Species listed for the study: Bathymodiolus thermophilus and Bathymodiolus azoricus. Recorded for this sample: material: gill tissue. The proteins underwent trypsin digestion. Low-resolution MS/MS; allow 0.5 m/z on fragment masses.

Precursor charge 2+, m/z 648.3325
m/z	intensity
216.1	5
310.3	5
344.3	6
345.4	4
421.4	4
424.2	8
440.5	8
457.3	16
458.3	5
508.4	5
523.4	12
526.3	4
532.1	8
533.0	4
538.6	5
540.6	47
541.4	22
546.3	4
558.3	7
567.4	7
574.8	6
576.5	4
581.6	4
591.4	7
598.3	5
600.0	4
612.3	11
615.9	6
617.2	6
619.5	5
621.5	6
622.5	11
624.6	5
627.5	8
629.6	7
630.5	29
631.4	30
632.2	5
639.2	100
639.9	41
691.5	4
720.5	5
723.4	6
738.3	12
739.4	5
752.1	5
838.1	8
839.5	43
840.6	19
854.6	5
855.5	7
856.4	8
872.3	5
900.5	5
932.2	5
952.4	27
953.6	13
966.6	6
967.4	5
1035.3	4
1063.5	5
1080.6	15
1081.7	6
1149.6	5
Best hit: NTQITNTVNYK
Certainty: 0.99
PTMs: none
Chemical formula: C55H90N16O20
Mass error: -1.0 ppm
Share of listed intensity explained: 46%
Measured neutral mass: 1294.650 Da
Stretches of unproven order: N6-T7
Labelled peaks: 639.2 = prec-18^2 | 839.5 = y7 | 952.4 = y8 | 840.6 = y7 13C | 457.3 = b4 | 1080.6 = y9 | 523.4 = y4 | 738.3 = y6 | 532.1 = y9-18^2 | 424.2 = y3 | 558.3 = b5 | 855.5 = b8-17 | 591.4 = y10^2 | 1081.7 = y9 13C | 344.3 = b3 | 739.4 = y6 13C | 1063.5 = y9-17 | 310.3 = y2 | 720.5 = y6-18 | 1149.6 = b10 | 216.1 = b2 | 458.3 = b4 13C